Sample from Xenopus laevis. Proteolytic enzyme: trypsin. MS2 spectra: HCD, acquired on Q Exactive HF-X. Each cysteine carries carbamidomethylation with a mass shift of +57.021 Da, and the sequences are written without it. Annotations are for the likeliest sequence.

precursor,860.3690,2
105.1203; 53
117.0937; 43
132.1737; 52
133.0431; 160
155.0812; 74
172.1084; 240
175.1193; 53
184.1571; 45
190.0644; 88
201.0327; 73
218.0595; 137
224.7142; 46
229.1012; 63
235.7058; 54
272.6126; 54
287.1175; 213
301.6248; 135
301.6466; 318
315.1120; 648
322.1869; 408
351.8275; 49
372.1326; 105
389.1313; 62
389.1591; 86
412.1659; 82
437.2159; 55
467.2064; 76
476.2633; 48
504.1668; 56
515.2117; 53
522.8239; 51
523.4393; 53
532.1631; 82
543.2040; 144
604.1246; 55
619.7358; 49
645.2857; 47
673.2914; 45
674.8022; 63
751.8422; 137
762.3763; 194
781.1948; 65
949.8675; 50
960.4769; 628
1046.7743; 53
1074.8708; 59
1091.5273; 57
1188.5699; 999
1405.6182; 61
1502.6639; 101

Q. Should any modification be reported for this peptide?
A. None to report.

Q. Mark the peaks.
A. 1188.5699 is y10 | 315.1120 is b3 | 960.4769 is y8 | 322.1869 is y2 | 287.1175 is a3 | 762.3763 is y6 | 133.0431 is immonium C(cam) | 543.2040 is PGCPM internal | 751.8422 is y13++ | 218.0595 is b2 | 372.1326 is b4 | 1502.6639 is y13 | 190.0644 is a2 | 412.1659 is PGCP internal | 532.1631 is b5 | 155.0812 is PG internal | 229.1012 is PM internal | 674.8022 is y11++ | 389.1313 is CPM internal | 1405.6182 is y12 | 1091.5273 is y9 | 504.1668 is a5 | 437.2159 is y3 | 175.1193 is y1

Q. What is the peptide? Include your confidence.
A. GCPGCPMPTPLDDFR
How sure: 99%
Not ruled out: none